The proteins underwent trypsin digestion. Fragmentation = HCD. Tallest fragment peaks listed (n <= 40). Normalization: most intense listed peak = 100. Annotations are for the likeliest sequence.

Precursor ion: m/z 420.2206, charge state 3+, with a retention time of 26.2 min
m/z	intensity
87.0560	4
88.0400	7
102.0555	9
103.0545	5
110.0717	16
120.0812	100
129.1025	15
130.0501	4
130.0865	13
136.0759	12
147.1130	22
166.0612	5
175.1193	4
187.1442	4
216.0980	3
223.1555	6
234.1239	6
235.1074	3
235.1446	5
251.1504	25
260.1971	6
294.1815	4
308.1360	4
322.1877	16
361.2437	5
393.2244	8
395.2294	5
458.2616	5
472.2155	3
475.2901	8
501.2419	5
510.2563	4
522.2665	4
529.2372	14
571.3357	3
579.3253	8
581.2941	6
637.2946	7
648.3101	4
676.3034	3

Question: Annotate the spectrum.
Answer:
147.1130: y1
260.1971: y2
361.2437: y3
475.2901: y4
251.1504: b2
322.1877: b3
393.2244: b4
522.2665: b5
637.2946: b6
129.1025: y1-H2O
130.0865: y1-NH3
458.2616: y4-NH3
223.1555: a2
216.0980: int NT
87.0560: Imm-N
88.0400: Imm-D
102.0555: Imm-E
110.0717: Imm-H
120.0812: Imm-F

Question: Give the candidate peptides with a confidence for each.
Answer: LHAAEDFNTLK (near certain, 99%)
Looks chimeric with: REEGGFADTFK/3 at m/z 419.54, with y2 294.1815, y3 395.2294, b4 472.2155, y4 510.2563, b5 529.2372, y5 581.2941, b6 676.3034